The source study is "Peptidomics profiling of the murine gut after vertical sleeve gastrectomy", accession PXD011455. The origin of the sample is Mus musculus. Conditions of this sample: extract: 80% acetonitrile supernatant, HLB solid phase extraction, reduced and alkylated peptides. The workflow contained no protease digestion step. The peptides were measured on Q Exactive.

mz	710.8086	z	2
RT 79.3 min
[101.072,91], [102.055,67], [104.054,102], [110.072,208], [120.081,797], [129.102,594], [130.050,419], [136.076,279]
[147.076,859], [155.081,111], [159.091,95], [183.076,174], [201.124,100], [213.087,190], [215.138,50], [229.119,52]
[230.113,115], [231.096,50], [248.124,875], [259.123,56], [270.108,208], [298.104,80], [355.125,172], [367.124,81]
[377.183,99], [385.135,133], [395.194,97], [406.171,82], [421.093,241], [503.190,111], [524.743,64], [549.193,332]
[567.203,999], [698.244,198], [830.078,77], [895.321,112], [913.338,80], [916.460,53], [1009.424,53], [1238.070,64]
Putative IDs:
  (pyro)-QADGPDMQSLFTQ | confident, 99%
Explained intensity: 74%
Protein: Apolipoprotein A-II (Apoa2, P09813)
Residues: 24-36
Observed mass: 1419.603 Da
Order taken from the database: Q1-A2, P5-D6, Q8-S9
Fragment matches: imm(Q) at 101.072 | imm(M) at 104.054 | imm(F) at 120.081 | y1-NH3 at 130.050 | y1 at 147.076 | a2 at 155.081 | b2 at 183.076 | internal SL at 201.124 | internal PD at 213.087 | y2-H2O at 230.113 | y2-NH3 at 231.096 | y2 at 248.124 | a3 at 270.108 | b3 at 298.104 | b4 at 355.125 | y3-H2O at 377.183 | internal DGPD at 385.135 | y3 at 395.194 | b6-H2O at 549.193 | b6 at 567.203 | b7 at 698.244 | b9-H2O at 895.321 | b9 at 913.338